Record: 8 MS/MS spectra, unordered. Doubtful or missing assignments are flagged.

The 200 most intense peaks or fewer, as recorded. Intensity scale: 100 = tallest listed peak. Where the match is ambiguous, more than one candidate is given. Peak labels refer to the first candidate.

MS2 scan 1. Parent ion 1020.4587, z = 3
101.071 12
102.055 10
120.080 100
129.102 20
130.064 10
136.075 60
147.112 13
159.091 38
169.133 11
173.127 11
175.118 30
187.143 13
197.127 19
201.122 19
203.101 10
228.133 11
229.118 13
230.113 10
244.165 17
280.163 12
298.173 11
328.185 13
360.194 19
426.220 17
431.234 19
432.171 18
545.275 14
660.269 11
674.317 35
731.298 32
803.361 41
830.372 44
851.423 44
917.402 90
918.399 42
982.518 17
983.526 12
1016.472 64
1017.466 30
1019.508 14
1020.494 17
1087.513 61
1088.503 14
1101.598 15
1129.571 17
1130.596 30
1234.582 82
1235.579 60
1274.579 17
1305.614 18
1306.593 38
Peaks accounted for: 175.118 -> y1 +R, 360.194 -> y4 +AGG, 431.234 -> y5 +A, 545.275 -> y6 +N, 674.317 -> y7 +E, 803.361 -> y8 +E, 917.402 -> y9 +N, 1016.472 -> y10 +V, 1087.513 -> y11 +A, 1234.582 -> y12 +F, 1305.614 -> y13 +A, 203.101 -> b2 +TT, 432.171 -> b4 +ND, 660.269 -> b6 +PM, 731.298 -> b7 +A, 830.372 -> b8 +V, 102.055 -> imm E, 120.080 -> imm F, 136.075 -> imm Y, 159.091 -> imm W, 918.399 -> y9 iso1, 1235.579 -> y12 iso1
First choice: TTNDPMAVVDWVNM[+15.9949]YAFAVNEENAAGGR isolated at M+1
Reliability: 65%
Other possibilities: TTNDPMAVVDWVN[+0.9840]M[+15.9949]YAFAVNEENAAGGR (prob. 25%); TTNDPMAVVDW[+15.9949]VNMYAFAVNEENAAGGR isolated at M+1 (prob. 10%)

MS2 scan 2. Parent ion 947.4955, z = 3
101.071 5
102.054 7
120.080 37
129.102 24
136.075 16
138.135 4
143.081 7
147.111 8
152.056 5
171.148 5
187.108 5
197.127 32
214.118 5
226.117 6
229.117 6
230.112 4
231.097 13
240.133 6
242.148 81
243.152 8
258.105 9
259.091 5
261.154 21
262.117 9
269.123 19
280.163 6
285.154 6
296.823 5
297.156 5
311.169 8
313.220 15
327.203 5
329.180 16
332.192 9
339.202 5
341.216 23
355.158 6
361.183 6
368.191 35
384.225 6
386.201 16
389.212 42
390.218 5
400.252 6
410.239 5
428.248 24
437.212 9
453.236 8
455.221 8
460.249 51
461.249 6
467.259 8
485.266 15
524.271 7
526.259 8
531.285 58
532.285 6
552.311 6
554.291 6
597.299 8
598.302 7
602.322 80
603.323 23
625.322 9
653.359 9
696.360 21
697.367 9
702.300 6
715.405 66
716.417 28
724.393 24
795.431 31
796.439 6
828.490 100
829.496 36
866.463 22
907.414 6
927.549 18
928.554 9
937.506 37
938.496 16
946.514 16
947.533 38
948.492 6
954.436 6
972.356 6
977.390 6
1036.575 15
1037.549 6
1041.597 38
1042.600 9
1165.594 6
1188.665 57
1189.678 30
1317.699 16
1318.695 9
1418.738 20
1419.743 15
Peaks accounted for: 147.111 -> y1 +K, 261.154 -> y2 +N, 332.192 -> y3 +A, 389.212 -> y4 +G, 460.249 -> y5 +A, 531.285 -> y6 +A, 602.322 -> y7 +A, 715.405 -> y8 +L, 828.490 -> y9 +I, 927.549 -> y10 +V, 1041.597 -> y11 +N, 1188.665 -> y12 +F, 1317.699 -> y13 +E, 1418.738 -> y14 +T, 143.081 -> b2 +AA, 242.148 -> b3 +V, 341.216 -> b4 +V, 428.248 -> b5 +S, 485.266 -> b6 +G, 653.359 -> b8 +PA, 724.393 -> b9 +A, 795.431 -> b10 +A, 866.463 -> b11 +A, 937.506 -> b12 +A, 1036.575 -> b13 +V, 129.102 -> y1-H2O, 410.239 -> b5-H2O, 467.259 -> b6-H2O, 313.220 -> a4, 400.252 -> a5, 187.108 -> int VS, 214.118 -> int NV, 226.117 -> int GPA, 229.117 -> int VE, 230.112 -> int QT, 231.097 -> int TE, 240.133 -> int PAA, 258.105 -> int EQ, 259.091 -> int EE, 262.117 -> int FN, 285.154 -> int AAAA, 297.156 -> int GPAA, 311.169 -> int PAAA, 327.203 -> int NVI, 361.183 -> int FNV, 101.071 -> imm Q, 102.054 -> imm E, 120.080 -> imm F, 243.152 -> b3 iso1, 390.218 -> y4 iso1, 461.249 -> y5 iso1, 532.285 -> y6 iso1, 603.323 -> y7 iso1, 796.439 -> b10 iso1, 829.496 -> y9 iso1, 928.554 -> y10 iso1, 1042.600 -> y11 iso1, 1189.678 -> y12 iso1, 1318.695 -> y13 iso1, 1419.743 -> y14 iso1
First choice: AAVVSGPAAAAAVEEQTEFNVILAAAGANK
Reliability: 99%

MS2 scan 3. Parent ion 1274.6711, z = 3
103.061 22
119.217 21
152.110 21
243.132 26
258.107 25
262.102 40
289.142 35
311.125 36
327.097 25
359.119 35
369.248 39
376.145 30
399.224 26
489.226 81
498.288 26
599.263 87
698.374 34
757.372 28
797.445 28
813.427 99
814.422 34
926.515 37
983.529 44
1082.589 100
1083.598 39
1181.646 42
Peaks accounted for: 262.102 -> y2 +NE, 376.145 -> y3 +N, 489.226 -> y4 +I, 369.248 -> b4, 813.427 -> b8, 926.515 -> b9 +L, 983.529 -> b10 +G, 1082.589 -> b11 +V, 1181.646 -> b12 +V, 359.119 -> y3-NH3, 243.132 -> int LE, 258.107 -> int EQ, 399.224 -> int IDAV, 1083.598 -> b11 iso1
First choice: IIAALESDLGVVLDIEQVLEIEDVEDIIDAVINNE isolated at M+1
Reliability: 60%
Other possibilities: anything else (prob. 40%)

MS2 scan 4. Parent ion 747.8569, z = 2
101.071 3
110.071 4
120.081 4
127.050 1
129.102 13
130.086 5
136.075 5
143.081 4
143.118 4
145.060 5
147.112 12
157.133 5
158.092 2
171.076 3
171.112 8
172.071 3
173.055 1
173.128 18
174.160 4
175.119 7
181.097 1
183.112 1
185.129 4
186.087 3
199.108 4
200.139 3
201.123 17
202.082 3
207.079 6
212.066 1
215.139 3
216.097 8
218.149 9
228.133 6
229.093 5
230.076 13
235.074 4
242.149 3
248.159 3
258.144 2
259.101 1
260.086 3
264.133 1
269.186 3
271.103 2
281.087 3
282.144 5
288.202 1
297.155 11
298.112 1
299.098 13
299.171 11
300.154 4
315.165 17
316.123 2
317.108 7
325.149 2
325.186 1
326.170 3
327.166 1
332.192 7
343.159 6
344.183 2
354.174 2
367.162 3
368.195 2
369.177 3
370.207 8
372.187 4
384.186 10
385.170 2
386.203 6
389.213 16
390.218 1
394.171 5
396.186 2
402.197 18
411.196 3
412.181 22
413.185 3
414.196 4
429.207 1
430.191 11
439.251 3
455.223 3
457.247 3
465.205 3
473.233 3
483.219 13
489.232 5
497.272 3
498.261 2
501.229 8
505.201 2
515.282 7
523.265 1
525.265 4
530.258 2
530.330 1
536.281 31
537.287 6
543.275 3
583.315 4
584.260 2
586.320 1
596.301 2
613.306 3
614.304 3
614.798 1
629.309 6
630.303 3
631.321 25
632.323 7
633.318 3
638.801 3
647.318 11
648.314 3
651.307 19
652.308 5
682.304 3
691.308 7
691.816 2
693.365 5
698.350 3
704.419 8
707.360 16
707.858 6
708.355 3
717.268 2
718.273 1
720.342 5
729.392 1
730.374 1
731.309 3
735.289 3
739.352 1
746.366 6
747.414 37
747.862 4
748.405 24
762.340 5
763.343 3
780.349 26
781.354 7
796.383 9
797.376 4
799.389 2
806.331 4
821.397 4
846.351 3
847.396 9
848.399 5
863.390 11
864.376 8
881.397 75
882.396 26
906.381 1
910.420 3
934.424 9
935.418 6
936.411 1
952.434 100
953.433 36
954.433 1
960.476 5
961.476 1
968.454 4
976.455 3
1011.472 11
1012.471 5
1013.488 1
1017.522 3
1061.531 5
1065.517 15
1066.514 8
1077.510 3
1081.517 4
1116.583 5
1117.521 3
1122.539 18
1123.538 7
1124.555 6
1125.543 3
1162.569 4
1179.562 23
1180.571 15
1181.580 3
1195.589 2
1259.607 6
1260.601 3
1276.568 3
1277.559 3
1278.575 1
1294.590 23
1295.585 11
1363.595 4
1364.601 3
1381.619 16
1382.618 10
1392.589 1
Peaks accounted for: 147.112 -> y1 +K, 218.149 -> y2 +A, 332.192 -> y3 +N, 389.213 -> y4 +G, 536.281 -> y5 +F, 651.307 -> y6 +D, 780.349 -> y7 +E, 881.397 -> y8 +T, 952.434 -> y9 +A, 1065.517 -> y10 +L, 1122.539 -> y11 +G, 1179.562 -> y12 +G, 1294.590 -> y13 +N[+0.9840], 1381.619 -> y14 +S, 691.308 -> y14^2, 201.123 -> b2 +IS, 430.191 -> b5 +N[+0.9840]GG, 543.275 -> b6 +L, 129.102 -> y1-H2O, 130.086 -> y1-NH3, 200.139 -> y2-H2O, 315.165 -> y3-NH3, 372.187 -> y4-NH3, 762.340 -> y7-H2O, 863.390 -> y8-H2O, 864.376 -> y8-NH3, 934.424 -> y9-H2O, 1276.568 -> y13-H2O, 682.304 -> y14-H2O^2, 183.112 -> b2-H2O, 412.181 -> b5-H2O, 525.265 -> b6-H2O, 596.301 -> b7-H2O, 173.128 -> a2, 402.197 -> a5, 515.282 -> a6, 143.118 -> int GL-CO, 145.060 -> int N[+0.9840]G-CO, 157.133 -> int LA-CO, 158.092 -> int NA-CO, 171.112 -> int GL, 172.071 -> int GN, 173.055 -> int N[+0.9840]G, 185.129 -> int LA, 186.087 -> int NA, 228.133 -> int GGL, 230.076 -> int N[+0.9840]GG, 242.149 -> int GLA, 260.086 -> int SN[+0.9840]G, 299.171 -> int GGLA, 317.108 -> int SN[+0.9840]GG, 343.159 -> int N[+0.9840]GGL, 120.081 -> imm F, 390.218 -> y4 iso1, 413.185 -> b5-H2O iso1, 537.287 -> y5 iso1, 652.308 -> y6 iso1, 691.816 -> y14^2 iso1, 763.343 -> y7-H2O iso1, 781.354 -> y7 iso1, 882.396 -> y8 iso1, 953.433 -> y9 iso1, 954.433 -> y9 iso2, 1066.514 -> y10 iso1, 1123.538 -> y11 iso1, 1180.571 -> y12 iso1, 1181.580 -> y12 iso2, 1295.585 -> y13 iso1, 1382.618 -> y14 iso1
First choice: ISN[+0.9840]GGLATEDFGNAK
Reliability: 98%

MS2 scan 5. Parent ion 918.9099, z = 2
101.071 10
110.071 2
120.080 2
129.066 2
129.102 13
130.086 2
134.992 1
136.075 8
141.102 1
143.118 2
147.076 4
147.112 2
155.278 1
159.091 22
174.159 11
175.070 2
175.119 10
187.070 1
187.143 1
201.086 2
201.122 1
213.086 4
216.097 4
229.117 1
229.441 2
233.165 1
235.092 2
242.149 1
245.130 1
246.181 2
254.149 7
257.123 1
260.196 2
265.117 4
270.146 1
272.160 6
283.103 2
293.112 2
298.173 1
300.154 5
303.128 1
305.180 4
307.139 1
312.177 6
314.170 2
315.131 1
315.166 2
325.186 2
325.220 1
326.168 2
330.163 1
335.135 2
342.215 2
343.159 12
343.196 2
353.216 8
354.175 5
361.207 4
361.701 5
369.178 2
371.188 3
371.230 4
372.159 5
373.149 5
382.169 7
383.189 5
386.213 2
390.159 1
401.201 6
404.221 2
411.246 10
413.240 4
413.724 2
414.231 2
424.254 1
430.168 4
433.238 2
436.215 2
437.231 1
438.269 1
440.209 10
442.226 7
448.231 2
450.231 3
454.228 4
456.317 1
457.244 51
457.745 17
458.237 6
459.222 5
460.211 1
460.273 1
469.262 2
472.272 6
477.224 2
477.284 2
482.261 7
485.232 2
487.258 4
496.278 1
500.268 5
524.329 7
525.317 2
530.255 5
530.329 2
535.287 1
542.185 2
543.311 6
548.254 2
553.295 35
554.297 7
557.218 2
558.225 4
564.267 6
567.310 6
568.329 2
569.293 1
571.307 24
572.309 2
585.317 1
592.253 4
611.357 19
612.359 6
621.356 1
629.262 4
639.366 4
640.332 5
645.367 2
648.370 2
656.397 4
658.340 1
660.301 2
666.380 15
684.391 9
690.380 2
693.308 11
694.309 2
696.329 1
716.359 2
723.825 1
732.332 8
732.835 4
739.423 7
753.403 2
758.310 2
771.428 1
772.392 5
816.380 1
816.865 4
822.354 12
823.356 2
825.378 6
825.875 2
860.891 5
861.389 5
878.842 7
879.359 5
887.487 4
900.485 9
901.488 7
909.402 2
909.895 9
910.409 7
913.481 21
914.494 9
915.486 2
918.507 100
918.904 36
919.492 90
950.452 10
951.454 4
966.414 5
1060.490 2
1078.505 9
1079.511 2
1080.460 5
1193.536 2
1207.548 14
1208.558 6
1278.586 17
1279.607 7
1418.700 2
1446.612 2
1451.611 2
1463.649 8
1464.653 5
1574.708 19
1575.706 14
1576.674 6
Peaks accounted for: 175.119 -> y1 +R, 450.231 -> y4 +SST, 564.267 -> y5 +N, 693.308 -> y6 +E, 822.354 -> y7 +E, 950.452 -> y8 +K, 1078.505 -> y9 +Q, 1207.548 -> y10 +E, 1278.586 -> y11 +A, 1463.649 -> y13 +GQ, 732.332 -> y13^2, 825.378 -> y14^2 +W, 860.891 -> y15^2 +A, 187.070 -> b2 +DA, 373.149 -> b3 +W, 430.168 -> b4 +G, 558.225 -> b5 +Q, 629.262 -> b6 +A, 758.310 -> b7 +E, 1060.490 -> y9-H2O, 1446.612 -> y13-NH3, 723.825 -> y13-NH3^2, 816.380 -> y14-H2O^2, 816.865 -> y14-NH3^2, 909.402 -> precursor-H2O^2, 909.895 -> precursor-NH3^2, 257.123 -> int GQA, 390.159 -> int NSST, 101.071 -> imm Q, 159.091 -> imm W, 694.309 -> y6 iso1, 732.835 -> y13^2 iso1, 823.356 -> y7 iso1, 825.875 -> y14^2 iso1, 861.389 -> y15^2 iso1, 951.454 -> y8 iso1, 1079.511 -> y9 iso1, 1208.558 -> y10 iso1, 1464.653 -> y13 iso1
First choice: DAWGQAEQKEENSSTR isolated at M+1
Reliability: 99%

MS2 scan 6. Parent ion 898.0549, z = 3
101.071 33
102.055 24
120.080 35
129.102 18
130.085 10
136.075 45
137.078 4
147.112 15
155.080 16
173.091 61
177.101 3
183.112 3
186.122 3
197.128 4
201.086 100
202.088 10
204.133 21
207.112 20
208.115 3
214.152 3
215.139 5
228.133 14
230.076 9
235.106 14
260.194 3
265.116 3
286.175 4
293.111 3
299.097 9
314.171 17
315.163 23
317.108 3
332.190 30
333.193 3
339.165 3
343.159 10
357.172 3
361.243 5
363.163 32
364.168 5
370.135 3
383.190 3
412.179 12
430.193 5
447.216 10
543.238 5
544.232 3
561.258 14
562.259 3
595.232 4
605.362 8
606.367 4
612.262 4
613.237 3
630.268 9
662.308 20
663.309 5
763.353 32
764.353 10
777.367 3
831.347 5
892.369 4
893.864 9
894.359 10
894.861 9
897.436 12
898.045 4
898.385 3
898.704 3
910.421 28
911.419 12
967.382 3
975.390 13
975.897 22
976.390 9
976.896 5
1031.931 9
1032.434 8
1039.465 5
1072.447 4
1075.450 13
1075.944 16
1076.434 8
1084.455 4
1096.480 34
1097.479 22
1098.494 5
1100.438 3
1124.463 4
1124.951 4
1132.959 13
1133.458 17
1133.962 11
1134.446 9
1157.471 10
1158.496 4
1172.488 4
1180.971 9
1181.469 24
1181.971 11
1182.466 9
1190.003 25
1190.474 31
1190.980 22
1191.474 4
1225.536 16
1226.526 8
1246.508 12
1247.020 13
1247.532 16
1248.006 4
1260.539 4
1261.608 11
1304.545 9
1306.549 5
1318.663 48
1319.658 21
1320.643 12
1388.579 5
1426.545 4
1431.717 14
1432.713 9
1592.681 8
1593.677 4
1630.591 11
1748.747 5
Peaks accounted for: no ion series assigned
First choice: no peptide assigned

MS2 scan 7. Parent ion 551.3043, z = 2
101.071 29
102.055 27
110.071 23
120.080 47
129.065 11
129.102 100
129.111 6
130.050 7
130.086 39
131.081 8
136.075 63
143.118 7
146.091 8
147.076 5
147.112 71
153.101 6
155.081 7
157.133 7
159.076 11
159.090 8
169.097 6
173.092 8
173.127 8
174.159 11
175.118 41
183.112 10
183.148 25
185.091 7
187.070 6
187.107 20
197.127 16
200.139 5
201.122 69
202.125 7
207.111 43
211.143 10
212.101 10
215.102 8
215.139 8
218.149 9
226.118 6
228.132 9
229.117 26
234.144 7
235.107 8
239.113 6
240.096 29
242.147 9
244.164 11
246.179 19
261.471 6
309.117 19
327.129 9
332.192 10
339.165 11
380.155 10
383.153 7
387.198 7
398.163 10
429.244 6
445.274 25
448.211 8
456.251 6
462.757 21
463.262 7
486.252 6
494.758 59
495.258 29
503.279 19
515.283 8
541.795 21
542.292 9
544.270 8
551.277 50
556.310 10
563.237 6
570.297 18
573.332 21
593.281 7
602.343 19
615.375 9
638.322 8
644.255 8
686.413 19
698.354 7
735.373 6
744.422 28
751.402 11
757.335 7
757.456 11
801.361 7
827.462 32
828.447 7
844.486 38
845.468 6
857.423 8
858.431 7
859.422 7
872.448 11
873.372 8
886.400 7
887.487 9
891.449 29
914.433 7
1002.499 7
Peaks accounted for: 147.112 -> y1 +K, 218.149 -> y2 +A, 332.192 -> y3 +N, 445.274 -> y4 +L, 573.332 -> y5 +Q, 686.413 -> y6 +L, 757.456 -> y7 +A, 844.486 -> y8 +S, 129.102 -> y1-H2O, 130.086 -> y1-NH3, 200.139 -> y2-H2O, 201.122 -> y2-NH3, 556.310 -> y5-NH3, 827.462 -> y8-NH3, 239.113 -> b2-H2O, 240.096 -> b2-NH3, 327.129 -> b3-NH3, 398.163 -> b4-NH3, 638.322 -> b6-H2O, 751.402 -> b7-H2O, 101.071 -> a1, 541.795 -> precursor-H2O^2, 202.125 -> y2-NH3 iso1, 542.292 -> precursor-H2O^2 iso1
First choice: QQSALQLNAK isolated at M+1
Reliability: 99%

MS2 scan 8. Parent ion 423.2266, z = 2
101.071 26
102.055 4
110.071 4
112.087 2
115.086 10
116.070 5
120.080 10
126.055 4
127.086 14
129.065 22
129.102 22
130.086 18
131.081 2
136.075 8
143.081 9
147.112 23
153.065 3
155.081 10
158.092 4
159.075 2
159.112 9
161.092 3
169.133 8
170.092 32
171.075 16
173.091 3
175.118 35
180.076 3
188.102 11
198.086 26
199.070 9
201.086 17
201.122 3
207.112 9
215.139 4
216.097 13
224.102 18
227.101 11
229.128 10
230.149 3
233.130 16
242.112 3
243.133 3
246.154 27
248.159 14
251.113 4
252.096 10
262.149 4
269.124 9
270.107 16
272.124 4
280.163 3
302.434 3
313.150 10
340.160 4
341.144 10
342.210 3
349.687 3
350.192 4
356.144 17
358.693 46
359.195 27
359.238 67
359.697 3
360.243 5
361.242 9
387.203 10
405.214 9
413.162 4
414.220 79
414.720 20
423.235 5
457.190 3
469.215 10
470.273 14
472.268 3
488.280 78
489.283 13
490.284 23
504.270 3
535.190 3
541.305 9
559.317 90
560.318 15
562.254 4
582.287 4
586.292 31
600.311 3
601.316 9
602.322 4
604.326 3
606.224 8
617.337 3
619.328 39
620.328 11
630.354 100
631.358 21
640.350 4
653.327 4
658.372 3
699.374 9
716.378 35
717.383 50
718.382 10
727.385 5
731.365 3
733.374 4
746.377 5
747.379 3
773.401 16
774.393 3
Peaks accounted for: 147.112 -> y1 +K, 248.159 -> y2 +T, 361.242 -> y3 +I, 490.284 -> y4 +E, 619.328 -> y5 +E, 716.378 -> y6 +P, 358.693 -> y6^2, 773.401 -> y7 +G, 387.203 -> y7^2, 129.065 -> b2 +AG, 129.102 -> y1-H2O, 130.086 -> y1-NH3, 230.149 -> y2-H2O, 601.316 -> y5-H2O, 349.687 -> y6-H2O^2, 101.071 -> a2, 356.144 -> int PEE, 413.162 -> int GPEE, 102.055 -> imm E, 350.192 -> y6-H2O^2 iso1, 359.195 -> y6^2 iso1, 359.697 -> y6^2 iso2, 602.322 -> y5-H2O iso1, 620.328 -> y5 iso1, 717.383 -> y6 iso1, 718.382 -> y6 iso2
First choice: AGPEEITK isolated at M+1
Reliability: 99%

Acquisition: Material from Vibrio cholerae O1 biovar El Tor str. N16961 was analysed. Recorded for this sample: material: cell lysate immunoprecipitate; genotype: wild type with empty vector control; treatment: anti-FLAG pull-down; medium: LB; time: mid-log phase. The proteins were cleaved with trypsin. Run on Q Exactive Plus, fragmented with HCD.